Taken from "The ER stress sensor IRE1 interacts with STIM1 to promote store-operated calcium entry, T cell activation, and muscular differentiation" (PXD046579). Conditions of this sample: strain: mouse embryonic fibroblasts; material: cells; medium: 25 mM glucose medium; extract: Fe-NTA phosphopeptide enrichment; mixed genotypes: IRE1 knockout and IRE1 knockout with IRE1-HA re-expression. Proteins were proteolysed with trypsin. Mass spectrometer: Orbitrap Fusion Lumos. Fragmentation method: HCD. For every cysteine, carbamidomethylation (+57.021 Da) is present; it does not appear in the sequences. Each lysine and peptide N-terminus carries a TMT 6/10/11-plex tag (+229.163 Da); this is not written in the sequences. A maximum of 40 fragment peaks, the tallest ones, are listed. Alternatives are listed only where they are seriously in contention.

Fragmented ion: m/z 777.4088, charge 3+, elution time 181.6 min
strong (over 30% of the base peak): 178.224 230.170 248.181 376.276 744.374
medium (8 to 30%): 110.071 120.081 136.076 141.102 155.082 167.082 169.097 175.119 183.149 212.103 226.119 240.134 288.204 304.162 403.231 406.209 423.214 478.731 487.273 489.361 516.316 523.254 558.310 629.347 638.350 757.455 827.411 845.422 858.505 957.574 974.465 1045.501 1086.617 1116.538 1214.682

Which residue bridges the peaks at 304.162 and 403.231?
They sit 99.069 apart, and that matches valine (V) (residue mass 99.068).

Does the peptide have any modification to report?
None to report.

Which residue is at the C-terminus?
It is arginine (R).

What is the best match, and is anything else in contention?
1. EQAADTEAAQEVTQLLVER, firm, 99%

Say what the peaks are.
| m/z | ion |
|---|---|
| 175.12 | y1 |
| 230.17 | tag ion |
| 304.16 | y2 |
| 403.23 | y3 |
| 487.27 | b2 |
| 516.32 | y4 |
| 558.31 | b3 |
| 629.35 | b4 |
| 744.37 | b5 |
| 757.46 | y6 |
| 827.41 | b6-H2O |
| 845.42 | b6 |
| 858.51 | y7 |
| 957.57 | y8 |
| 974.47 | b7 |
| 1045.50 | b8 |
| 1086.62 | y9 |
| 1116.54 | b9 |
| 1214.68 | y10 |

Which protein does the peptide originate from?
AP-3 complex subunit delta-1 (Ap3d1, O54774), residues 538 to 556.